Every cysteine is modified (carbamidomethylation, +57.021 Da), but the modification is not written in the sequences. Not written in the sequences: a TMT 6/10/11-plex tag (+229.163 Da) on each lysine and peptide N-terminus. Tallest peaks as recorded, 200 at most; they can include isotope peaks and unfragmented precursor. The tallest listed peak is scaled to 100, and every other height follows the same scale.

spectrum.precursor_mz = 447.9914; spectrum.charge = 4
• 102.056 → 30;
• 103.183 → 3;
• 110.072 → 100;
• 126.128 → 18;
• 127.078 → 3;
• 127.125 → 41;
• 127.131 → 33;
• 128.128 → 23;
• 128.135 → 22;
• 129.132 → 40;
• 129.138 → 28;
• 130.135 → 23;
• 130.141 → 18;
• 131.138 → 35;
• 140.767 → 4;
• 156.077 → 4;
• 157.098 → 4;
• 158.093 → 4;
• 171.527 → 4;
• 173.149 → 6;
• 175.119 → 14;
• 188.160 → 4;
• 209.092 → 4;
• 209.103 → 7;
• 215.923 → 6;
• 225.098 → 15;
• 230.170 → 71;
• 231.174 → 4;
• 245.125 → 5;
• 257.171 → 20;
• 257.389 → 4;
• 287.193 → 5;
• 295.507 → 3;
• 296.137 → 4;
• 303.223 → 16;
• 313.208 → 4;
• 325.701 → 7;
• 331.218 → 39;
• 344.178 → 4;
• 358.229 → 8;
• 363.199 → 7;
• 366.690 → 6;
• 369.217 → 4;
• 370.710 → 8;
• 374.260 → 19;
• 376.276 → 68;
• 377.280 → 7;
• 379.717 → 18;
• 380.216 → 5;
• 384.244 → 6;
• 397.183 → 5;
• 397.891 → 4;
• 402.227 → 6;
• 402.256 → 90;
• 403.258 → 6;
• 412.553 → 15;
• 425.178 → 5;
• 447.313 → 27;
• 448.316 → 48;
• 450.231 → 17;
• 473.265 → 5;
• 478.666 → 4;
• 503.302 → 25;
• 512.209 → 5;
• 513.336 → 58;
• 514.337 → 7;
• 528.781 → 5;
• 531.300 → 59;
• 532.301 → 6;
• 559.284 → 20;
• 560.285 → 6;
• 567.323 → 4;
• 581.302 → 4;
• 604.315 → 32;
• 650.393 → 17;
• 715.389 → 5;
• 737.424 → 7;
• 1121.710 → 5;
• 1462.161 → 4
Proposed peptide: TAEPSEAHSHHK [99%]
Mods: only the fixed ones; Molecular formula: C71[13C]8H123N21[15N]2O24; Precursor mass error: +2.5 ppm; Explained intensity: 75%; Backbone bonds with an ion: 10 of 11; Precursor neutral mass: 1787.936 Da; Stretches of unproven order: A7-H8
Peak assignments:
- y1+ +K, 376.276
- y2+ +H, 513.336
- y2++, 257.171
- y3+ +H, 650.393
- y3++, 325.701
- y4+ +S, 737.424
- y4++, 369.217
- y6++ +AH, 473.265
- y8++ +SE, 581.302
- b1+ +T, 331.218
- b2+ +A, 402.256
- b3+ +E, 531.300
- b5+ +PS, 715.389
- y7-H2O++, 528.781
- b2-H2O+, 384.244
- a1+, 303.223
- a2+, 374.260
- a3+, 503.302
- internal AH, 209.103
- internal HS, 225.098
- internal AHS, 296.137
- internal SEAH, 425.178
- immonium E, 102.056
- immonium H, 110.072
- tag ion, 230.170
- reporter, 126.128
- reporter, 127.125
- reporter, 127.131
- reporter, 128.128
- reporter, 128.135
- reporter, 129.132
- reporter, 129.138
- reporter, 130.135
- reporter, 130.141
- reporter, 131.138
- tag ion M+1, 231.174
- y1+ M+1, 377.280
- b2+ M+1, 403.258
- y2+ M+1, 514.337
- b3+ M+1, 532.301

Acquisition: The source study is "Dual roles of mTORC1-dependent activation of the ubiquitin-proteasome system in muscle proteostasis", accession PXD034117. The sample was sourced from Mus musculus. Conditions of this sample: material: skeletal muscle. Proteins were digested with trypsin. Instrument used: Q Exactive HF.